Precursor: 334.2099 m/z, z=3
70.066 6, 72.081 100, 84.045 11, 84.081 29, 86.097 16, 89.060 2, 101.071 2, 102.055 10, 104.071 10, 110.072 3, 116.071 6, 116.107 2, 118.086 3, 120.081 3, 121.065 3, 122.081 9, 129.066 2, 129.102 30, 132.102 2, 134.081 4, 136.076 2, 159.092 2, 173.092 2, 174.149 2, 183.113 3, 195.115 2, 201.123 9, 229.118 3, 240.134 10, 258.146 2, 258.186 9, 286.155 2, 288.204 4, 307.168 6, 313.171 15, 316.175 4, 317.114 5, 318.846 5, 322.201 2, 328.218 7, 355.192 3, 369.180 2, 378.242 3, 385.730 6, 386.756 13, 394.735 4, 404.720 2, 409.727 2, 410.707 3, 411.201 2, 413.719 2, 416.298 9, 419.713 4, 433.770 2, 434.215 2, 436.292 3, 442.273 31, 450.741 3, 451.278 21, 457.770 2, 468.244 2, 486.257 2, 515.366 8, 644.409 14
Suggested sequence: VEKEVKRL, probability 0.99
Mods: none; Error: +0.2 ppm; Intensity explained: 63%; Bond coverage: 7 of 7; From protein: Transcription initiation factor TFIID subunit 7 (TAF7, Q15545)
Peak annotations:
- 132.102: y1
- 288.204: y2
- 416.298: y3
- 515.366: y4
- 258.186: y4(2+)
- 644.409: y5
- 386.756: y6(2+)
- 451.278: y7(2+)
- 229.118: b2
- 486.257: b4
- 378.242: y6-17(2+)
- 442.273: y7-18(2+)
- 468.244: b4-18
- 201.123: a2
- 240.134: EK-18 internal
- 258.146: EK internal
- 72.081: V immonium
- 84.045: E-18 immonium
- 84.081: K-17 immonium
- 86.097: L/I immonium
- 102.055: E immonium

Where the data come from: The biological source of the sample is Homo sapiens. Sample conditions: strain: HMy2.C1R transfected with HLA-B*40:02; material: B lymphoblastoid cells; extract: HLA class I-bound peptides (W6/32 immunoaffinity, acid elution). Measurement was carried out with no protease digestion. Fragmentation by HCD; spectra measured on Q Exactive.